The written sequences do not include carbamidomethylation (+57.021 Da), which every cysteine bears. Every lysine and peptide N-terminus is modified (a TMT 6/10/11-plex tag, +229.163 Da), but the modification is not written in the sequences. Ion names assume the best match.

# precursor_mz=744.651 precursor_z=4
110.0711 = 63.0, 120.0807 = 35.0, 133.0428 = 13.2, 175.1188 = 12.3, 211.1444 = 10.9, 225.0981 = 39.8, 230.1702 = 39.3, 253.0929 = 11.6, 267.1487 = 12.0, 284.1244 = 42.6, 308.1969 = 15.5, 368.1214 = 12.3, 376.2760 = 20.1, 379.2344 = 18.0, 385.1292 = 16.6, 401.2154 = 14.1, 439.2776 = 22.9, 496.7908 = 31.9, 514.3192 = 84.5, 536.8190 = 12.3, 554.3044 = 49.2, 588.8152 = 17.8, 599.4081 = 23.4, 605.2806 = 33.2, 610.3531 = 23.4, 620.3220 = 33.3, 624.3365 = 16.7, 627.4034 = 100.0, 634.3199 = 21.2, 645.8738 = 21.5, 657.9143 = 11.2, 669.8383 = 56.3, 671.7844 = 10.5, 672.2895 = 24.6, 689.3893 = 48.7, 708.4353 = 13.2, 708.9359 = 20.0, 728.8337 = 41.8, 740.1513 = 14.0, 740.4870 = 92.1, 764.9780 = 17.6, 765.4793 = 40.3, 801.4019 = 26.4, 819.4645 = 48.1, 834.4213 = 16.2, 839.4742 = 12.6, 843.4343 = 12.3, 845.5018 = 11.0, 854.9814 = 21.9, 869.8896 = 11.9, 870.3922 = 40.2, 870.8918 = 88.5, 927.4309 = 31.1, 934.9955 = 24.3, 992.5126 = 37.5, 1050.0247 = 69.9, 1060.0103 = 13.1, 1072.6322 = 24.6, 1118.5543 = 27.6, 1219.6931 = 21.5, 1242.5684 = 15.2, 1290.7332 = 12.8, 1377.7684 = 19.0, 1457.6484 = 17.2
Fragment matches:
  175.1188 y1
  401.2154 y3
  845.5018 y5
  1072.6322 y8
  536.8190 y8++
  1219.6931 y9
  610.3531 y9++
  1290.7332 y10
  645.8738 y10++
  1377.7684 y11
  689.3893 y11++
  819.4645 y13++
  854.9814 y14++
  934.9955 y15++
  992.5126 y16++
  1050.0247 y17++
  1118.5543 y18++
  514.3192 b3
  627.4034 b4
  740.4870 b5
  439.2776 b6++
  496.7908 b7++
  554.3044 b8++
  634.3199 b9++
  669.8383 b10++
  843.4343 b13++
  834.4213 b13-H2O++
  599.4081 a4
  740.1513 precursor-H2O++++
  225.0981 internal-HD-CO
  253.0929 internal-HD
  368.1214 internal-HDD
  110.0711 imm. H
  120.0807 imm. F
  133.0428 imm. C(cam)
  230.1702 intact tag
Match: VANILHDDCAFLSAFGAVSKPER, near certain
Modified residues: only the fixed ones; Molecular formula: C127[13C]8H213N33[15N]2O38S; Calculated mass: 2974.5741 Da; Intensity explained: 64%; Cleavages seen: 15 of 22; Protein's organism: Felis catus; Neutral mass: 2974.575 Da

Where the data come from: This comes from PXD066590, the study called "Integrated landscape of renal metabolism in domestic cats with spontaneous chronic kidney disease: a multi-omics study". The sample is from Felis catus. Conditions of this sample: material: kidney medulla. Proteins were digested with trypsin. The spectra were recorded on Orbitrap Fusion Lumos.